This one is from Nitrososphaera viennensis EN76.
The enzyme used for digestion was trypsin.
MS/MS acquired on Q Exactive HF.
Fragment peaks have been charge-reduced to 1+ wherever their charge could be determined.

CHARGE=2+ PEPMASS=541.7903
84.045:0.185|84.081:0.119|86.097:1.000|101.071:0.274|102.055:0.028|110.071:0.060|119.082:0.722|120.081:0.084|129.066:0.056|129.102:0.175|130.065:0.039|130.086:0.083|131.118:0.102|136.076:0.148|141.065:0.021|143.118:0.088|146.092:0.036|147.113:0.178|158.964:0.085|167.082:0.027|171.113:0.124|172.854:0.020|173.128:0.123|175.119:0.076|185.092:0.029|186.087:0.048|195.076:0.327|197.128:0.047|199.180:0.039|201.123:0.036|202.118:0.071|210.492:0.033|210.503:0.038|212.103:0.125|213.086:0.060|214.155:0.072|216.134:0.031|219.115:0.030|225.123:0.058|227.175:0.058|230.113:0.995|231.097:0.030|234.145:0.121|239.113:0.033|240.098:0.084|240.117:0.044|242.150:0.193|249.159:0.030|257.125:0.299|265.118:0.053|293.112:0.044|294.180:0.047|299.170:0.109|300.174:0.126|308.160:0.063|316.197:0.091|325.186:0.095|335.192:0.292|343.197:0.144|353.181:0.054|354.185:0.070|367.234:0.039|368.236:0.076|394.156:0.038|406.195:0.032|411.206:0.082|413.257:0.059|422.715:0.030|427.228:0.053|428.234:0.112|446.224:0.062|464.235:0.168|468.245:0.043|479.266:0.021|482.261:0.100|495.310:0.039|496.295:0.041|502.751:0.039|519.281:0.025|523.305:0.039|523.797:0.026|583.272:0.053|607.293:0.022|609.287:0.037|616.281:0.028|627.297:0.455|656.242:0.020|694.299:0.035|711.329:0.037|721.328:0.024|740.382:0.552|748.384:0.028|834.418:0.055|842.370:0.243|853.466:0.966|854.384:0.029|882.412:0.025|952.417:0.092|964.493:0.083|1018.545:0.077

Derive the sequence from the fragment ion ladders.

The precursor at m/z 541.7903, charge 2+, has a neutral mass of 1081.566 Da.

The y series is read from the C-terminus and starts from water plus a proton (19.018):
y1 147.113: +128.095 = K
y2 234.145: +87.032 = S
y3 335.192: +101.047 = T
y4 464.235: +129.043 = E
y5 627.297: +163.062 = Y
y6 740.382: +113.085 = L/I
y7 853.466: +113.084 = L/I
Whole peptide (MH+) minus the last y ion: 229.11 = a gap (could be Q + T, in either order)

b series, read from the N-terminus, starting from a proton (1.007):
b2 230.113: +229.106 = a gap (could be Q + T, in either order)
b3 343.197: +113.084 = L/I
b? 748.384: +405.187 = an open gap
Gap from the last b ion to MH+ - H2O: 316.18 = an open gap

Sequence with mass gaps: (229.106 Da)LLYETSK. Any L could be I.

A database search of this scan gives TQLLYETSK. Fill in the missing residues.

The gap of 229.106 is TQ, calculated 229.106.
Total: 1081.566 Da calculated, 1081.566 Da from the precursor.

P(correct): 99%
Peaks accounted for: Imm-E-H2O 84.045, Imm-K-NH3 84.081, Imm-L/I 86.097, Imm-Q 101.071, Imm-E 102.055, y1-H2O 129.102, y1-NH3 130.086, Imm-Y 136.076, y1 147.113, LL-CO internal 199.180, a2 202.118, b2-H2O 212.103, b2-NH3 213.086, QL-CO internal 214.155, y2-H2O 216.134, LL internal 227.175, b2 230.113, ET internal 231.097, y2 234.145, QL internal 242.150, YE-CO internal 265.118, YE internal 293.112, b3-H2O 325.186, y3 335.192, b3 343.197, LYE internal 406.195, y4-H2O 446.224, y4 464.235, y8-H2O++ 482.261, LLYE internal 519.281, y5-H2O 609.287, y5 627.297, y6 740.382, b6 748.384, y7 853.466, y8-NH3 964.493